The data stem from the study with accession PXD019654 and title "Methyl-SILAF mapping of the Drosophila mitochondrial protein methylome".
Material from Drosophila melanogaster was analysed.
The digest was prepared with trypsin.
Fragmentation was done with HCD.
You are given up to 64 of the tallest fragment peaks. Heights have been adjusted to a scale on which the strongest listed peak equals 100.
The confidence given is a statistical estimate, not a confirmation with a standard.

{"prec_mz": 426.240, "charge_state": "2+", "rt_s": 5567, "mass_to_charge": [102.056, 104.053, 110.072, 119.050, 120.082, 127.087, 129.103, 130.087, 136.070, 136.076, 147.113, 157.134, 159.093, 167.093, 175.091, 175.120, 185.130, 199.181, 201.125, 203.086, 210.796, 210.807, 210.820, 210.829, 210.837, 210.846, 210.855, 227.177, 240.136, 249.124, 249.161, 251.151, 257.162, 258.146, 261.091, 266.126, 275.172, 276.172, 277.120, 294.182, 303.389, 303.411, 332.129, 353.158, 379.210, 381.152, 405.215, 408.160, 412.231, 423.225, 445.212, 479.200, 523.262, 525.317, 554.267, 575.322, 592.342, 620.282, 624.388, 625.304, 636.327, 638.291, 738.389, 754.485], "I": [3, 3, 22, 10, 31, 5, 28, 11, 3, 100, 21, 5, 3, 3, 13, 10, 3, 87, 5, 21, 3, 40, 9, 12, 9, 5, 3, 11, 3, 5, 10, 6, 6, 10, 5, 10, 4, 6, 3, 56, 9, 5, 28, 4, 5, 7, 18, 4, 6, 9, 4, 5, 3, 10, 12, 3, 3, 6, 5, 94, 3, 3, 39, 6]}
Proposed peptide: IIAMEFK (confidence 99%)
Formula: C40H66N8O10S
Monoisotopic mass: 850.4623 Da
Cleavages seen: 6 of 6
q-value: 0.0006
Measured neutral mass: 850.465 Da
Residues the ladder does not order: none
Matched peaks: 102.056 -> immonium E; 104.053 -> immonium M; 120.082 -> immonium F; 129.103 -> y1-18; 130.087 -> y1-17; 147.113 -> y1; 157.134 -> int IA-28; 175.091 -> int AM-28; 185.130 -> int IA; 199.181 -> a2; 203.086 -> int AM; 227.177 -> b2; 249.124 -> int EF-28; 261.091 -> int ME; 276.172 -> y2-18; 277.120 -> int EF; 294.182 -> y2; 332.129 -> int AME; 405.215 -> y3-18; 408.160 -> int MEF; 423.225 -> y3; 445.212 -> int IAME; 479.200 -> int AMEF; 554.267 -> y4; 625.304 -> y5; 738.389 -> y6